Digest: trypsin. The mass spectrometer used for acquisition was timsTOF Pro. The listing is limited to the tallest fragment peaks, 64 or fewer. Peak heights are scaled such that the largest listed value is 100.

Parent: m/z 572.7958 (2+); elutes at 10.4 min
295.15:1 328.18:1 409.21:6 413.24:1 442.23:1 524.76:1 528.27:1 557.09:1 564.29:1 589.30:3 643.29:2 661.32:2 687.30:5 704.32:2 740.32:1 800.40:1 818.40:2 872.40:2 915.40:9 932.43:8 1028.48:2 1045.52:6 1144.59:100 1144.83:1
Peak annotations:
* 295.15 = y4 2+
* 328.18 = b3
* 409.21 = y6 2+
* 564.29 = precursor-NH3 2+
* 589.30 = y4
* 687.30 = y5-NH3
* 704.32 = y5
* 800.40 = y6-NH3
* 915.40 = y7-NH3
* 932.43 = y7
* 1028.48 = y8-NH3
* 1045.52 = y8
* 1144.59 = precursor
What it could be:
- VLDIDEERR - 0.99
Chemical formula: C47H81N15O18; Theoretical neutral mass: 1143.5884 Da; Error: -9.9 ppm; Share of listed intensity explained: 90%; Bonds covered: 5 of 8; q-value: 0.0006; Measured neutral mass: 1143.577 Da; Specificity: one end was not made by the enzyme; Residues whose order the peaks leave open: E6-R9